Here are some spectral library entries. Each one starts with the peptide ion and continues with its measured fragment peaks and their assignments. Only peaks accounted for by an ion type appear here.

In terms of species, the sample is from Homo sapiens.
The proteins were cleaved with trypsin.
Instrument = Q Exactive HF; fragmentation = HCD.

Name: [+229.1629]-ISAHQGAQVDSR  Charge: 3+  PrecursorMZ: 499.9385
m/z: 110.072 Int.: 100 [imm(H)]
m/z: 112.087 Int.: 4 [imm(R-NH3)]
m/z: 158.093 Int.: 10 [y1-NH3+]
m/z: 175.119 Int.: 16 [y1+]
m/z: 186.087 Int.: 3 [internal QG]
m/z: 200.103 Int.: 4 [internal AQ]
m/z: 209.103 Int.: 2 [internal AH]
m/z: 230.170 Int.: 17 [tag ion]
m/z: 244.141 Int.: 3 [y2-H2O+]
m/z: 245.125 Int.: 9 [y2-NH3+]
m/z: 257.125 Int.: 11 [internal QGA]
m/z: 262.151 Int.: 84 [y2+]
m/z: 266.125 Int.: 2 [internal HQ]
m/z: 315.260 Int.: 8 [a1+]
m/z: 319.695 Int.: 7 [b4++]
m/z: 343.254 Int.: 15 [b1+]
m/z: 360.151 Int.: 3 [y3-NH3+]
m/z: 377.178 Int.: 5 [y3+]
m/z: 383.724 Int.: 7 [b5++]
m/z: 402.292 Int.: 3 [a2+]
m/z: 403.721 Int.: 4 [b6-NH3++]
m/z: 412.235 Int.: 11 [b6++]
m/z: 412.276 Int.: 6 [b2-H2O+]
m/z: 430.287 Int.: 47 [b2+]
m/z: 447.753 Int.: 4 [b7++]
m/z: 459.221 Int.: 2 [y4-NH3+]
m/z: 473.329 Int.: 23 [a3+]
m/z: 476.247 Int.: 3 [y4+]
m/z: 483.313 Int.: 12 [b3-H2O+]
m/z: 503.269 Int.: 2 [b8-NH3++]
m/z: 587.278 Int.: 4 [y5-NH3+]
m/z: 604.305 Int.: 4 [y5+]
m/z: 610.388 Int.: 13 [a4+]
m/z: 638.383 Int.: 15 [b4+]
m/z: 675.342 Int.: 4 [y6+]
m/z: 732.364 Int.: 20 [y7+]
m/z: 842.411 Int.: 2 [y8-H2O+]
m/z: 843.396 Int.: 6 [y8-NH3+]
m/z: 860.423 Int.: 5 [y8+]
Match confidence: 99%

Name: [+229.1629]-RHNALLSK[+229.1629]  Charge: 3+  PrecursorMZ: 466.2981
m/z: 110.072 Int.: 47 [imm(H)]
m/z: 112.087 Int.: 6 [imm(R-NH3)]
m/z: 185.127 Int.: 5 [internal AL]
m/z: 230.170 Int.: 100 [tag ion]
m/z: 253.656 Int.: 10 [b2-NH3++]
m/z: 310.677 Int.: 48 [b3-NH3++]
m/z: 319.190 Int.: 15 [b3++]
m/z: 346.196 Int.: 22 [b4-NH3++]
m/z: 354.709 Int.: 18 [b4++]
m/z: 376.276 Int.: 25 [y1+]
m/z: 386.272 Int.: 8 [b1+]
m/z: 411.251 Int.: 11 [b5++]
m/z: 463.308 Int.: 47 [y2+]
m/z: 576.392 Int.: 24 [y3+]
m/z: 620.346 Int.: 9 [b3-NH3+]
m/z: 680.416 Int.: 5 [a4+]
m/z: 689.477 Int.: 9 [y4+]
m/z: 691.384 Int.: 10 [b4-NH3+]
m/z: 708.410 Int.: 5 [b4+]
m/z: 793.500 Int.: 6 [a5+]
m/z: 804.469 Int.: 6 [b5-NH3+]
m/z: 821.494 Int.: 6 [b5+]
Match confidence: 99%

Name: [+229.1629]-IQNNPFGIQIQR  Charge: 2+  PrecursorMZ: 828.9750
m/z: 112.087 Int.: 3 [imm(R-NH3)]
m/z: 120.081 Int.: 4 [imm(F)]
m/z: 158.093 Int.: 3 [y1-NH3+]
m/z: 175.119 Int.: 18 [y1+]
m/z: 217.134 Int.: 4 [internal PF-CO]
m/z: 230.170 Int.: 100 [tag ion]
m/z: 242.150 Int.: 6 [internal IQ]
m/z: 245.128 Int.: 3 [internal PF]
m/z: 286.151 Int.: 7 [y2-NH3+]
m/z: 299.171 Int.: 4 [internal GIQ]
m/z: 302.150 Int.: 8 [internal PFG]
m/z: 303.178 Int.: 4 [y2+]
m/z: 315.259 Int.: 23 [a1+]
m/z: 343.254 Int.: 29 [b1+]
m/z: 399.235 Int.: 3 [y3-NH3+]
m/z: 415.233 Int.: 3 [internal PFGI]
m/z: 416.262 Int.: 4 [y3+]
m/z: 443.318 Int.: 3 [a2+]
m/z: 471.313 Int.: 15 [b2+]
m/z: 543.293 Int.: 4 [internal PFGIQ]
m/z: 544.321 Int.: 4 [y4+]
m/z: 557.361 Int.: 4 [a3+]
m/z: 585.356 Int.: 12 [b3+]
m/z: 671.403 Int.: 8 [a4+]
m/z: 682.372 Int.: 4 [b4-NH3+]
m/z: 699.399 Int.: 25 [b4+]
m/z: 714.426 Int.: 5 [y6+]
m/z: 941.519 Int.: 3 [y8-NH3+]
m/z: 943.521 Int.: 5 [b6+]
m/z: 958.547 Int.: 16 [y8+]
m/z: 1000.541 Int.: 14 [b7+]
m/z: 1072.591 Int.: 4 [y9+]
m/z: 1113.626 Int.: 3 [b8+]
m/z: 1114.631 Int.: 3 [b8+ iso1]
m/z: 1186.634 Int.: 4 [y10+]
m/z: 1187.636 Int.: 4 [y10+ iso1]
m/z: 1297.668 Int.: 4 [y11-NH3+]
m/z: 1314.692 Int.: 6 [y11+]
m/z: 1315.693 Int.: 6 [y11+ iso1]
Match confidence: 99%

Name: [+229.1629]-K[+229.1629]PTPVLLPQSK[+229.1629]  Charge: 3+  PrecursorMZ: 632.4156
m/z: 169.134 Int.: 7 [internal PV-CO]
m/z: 197.129 Int.: 8 [internal PV]
m/z: 198.124 Int.: 4 [internal PQ-CO]
m/z: 226.119 Int.: 9 [internal PQ]
m/z: 230.170 Int.: 56 [tag ion]
m/z: 287.181 Int.: 4 [y3-H2O++]
m/z: 294.218 Int.: 10 [b1++]
m/z: 310.212 Int.: 5 [internal PVL]
m/z: 336.200 Int.: 5 [y4-NH3++]
m/z: 344.713 Int.: 12 [y4++]
m/z: 376.276 Int.: 18 [y1+]
m/z: 384.263 Int.: 5 [b3-H2O++]
m/z: 393.268 Int.: 31 [b3++]
m/z: 395.229 Int.: 3 [internal PTPV]
m/z: 432.789 Int.: 3 [b4-H2O++]
m/z: 441.794 Int.: 7 [b4++]
m/z: 463.308 Int.: 50 [y2+]
m/z: 491.328 Int.: 100 [b5++]
m/z: 547.871 Int.: 35 [b6++]
m/z: 559.434 Int.: 8 [a1+]
m/z: 574.340 Int.: 11 [y3-NH3+]
m/z: 587.428 Int.: 39 [b1+]
m/z: 591.367 Int.: 21 [y3+]
m/z: 604.413 Int.: 4 [b7++]
m/z: 688.419 Int.: 94 [y4+]
m/z: 757.533 Int.: 3 [a3+]
m/z: 767.518 Int.: 3 [b3-H2O+]
m/z: 785.529 Int.: 9 [b3+]
m/z: 801.503 Int.: 10 [y5+]
m/z: 914.587 Int.: 4 [y6+]
m/z: 953.655 Int.: 8 [a5+]
m/z: 981.649 Int.: 16 [b5+]
m/z: 1066.739 Int.: 4 [a6+]
m/z: 1094.733 Int.: 10 [b6+]
m/z: 1207.817 Int.: 3 [b7+]
Match confidence: 99%